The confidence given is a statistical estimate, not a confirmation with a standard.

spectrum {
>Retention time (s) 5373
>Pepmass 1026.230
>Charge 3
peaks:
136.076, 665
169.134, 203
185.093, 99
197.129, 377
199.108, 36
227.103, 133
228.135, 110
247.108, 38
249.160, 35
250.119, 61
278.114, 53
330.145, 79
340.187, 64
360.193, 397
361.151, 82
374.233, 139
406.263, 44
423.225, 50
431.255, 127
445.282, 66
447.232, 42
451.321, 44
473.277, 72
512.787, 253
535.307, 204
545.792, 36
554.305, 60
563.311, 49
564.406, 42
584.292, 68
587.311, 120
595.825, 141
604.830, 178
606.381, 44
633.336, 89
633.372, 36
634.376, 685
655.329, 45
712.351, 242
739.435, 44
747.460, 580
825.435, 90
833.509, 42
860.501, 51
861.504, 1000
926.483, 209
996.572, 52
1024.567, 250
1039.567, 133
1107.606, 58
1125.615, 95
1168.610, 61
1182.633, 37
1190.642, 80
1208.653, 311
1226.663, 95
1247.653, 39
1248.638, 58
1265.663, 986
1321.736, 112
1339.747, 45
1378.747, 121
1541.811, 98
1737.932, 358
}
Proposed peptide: [TMTpro]-TEVLNYTTIPVYLPEITIGAHQGSR
Est. probability: 99%
Molecular formula: C133[13C]7H223N33[15N]2O42
Theoretical neutral mass: 3075.6565 Da
Explained intensity: 82%
Bond coverage: 20 of 24
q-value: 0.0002
From protein: NADH dehydrogenase [ubiquinone] 1 alpha subcomplex subunit 10, mitochondrial (Ndufa10, Q99LC3)
Species: Mus musculus
Residues the ladder does not order: P10-V11, Q22-R25
Labelled peaks:
- imm. Y, 136.08
- internal PV-CO, 169.13
- internal PV, 197.13
- internal PE-CO, 199.11
- internal PE, 227.10
- internal LN, 228.14
- internal NY-CO, 250.12
- internal NY, 278.11
- internal LPE, 340.19
- internal PVY, 360.19
- b1, 406.26
- y4, 447.23
- internal IPVY, 473.28
- b2, 535.31
- y5, 584.29
- a3, 606.38
- y12^2+, 633.34
- b3, 634.38
- y6, 655.33
- y7, 712.35
- b4, 747.46
- y8, 825.44
- a5, 833.51
- b5, 861.50
- y9, 926.48
- a6, 996.57
- b6, 1024.57
- y10, 1039.57
- b7-H2O, 1107.61
- b7, 1125.62
- y11, 1168.61
- b8-H2O, 1208.65
- b8, 1226.66
- y12-H2O, 1247.65
- y12-NH3, 1248.64
- y12, 1265.66
- b9-H2O, 1321.74
- b9, 1339.75
- y13, 1378.75
- y14, 1541.81
- y16, 1737.93

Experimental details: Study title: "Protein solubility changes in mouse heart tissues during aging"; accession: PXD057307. Biological source: Mus musculus. Sample conditions: material: heart tissue; fraction: 31. Digestion was done with trypsin. MS instrument: Q Exactive HF | fragmentation: HCD.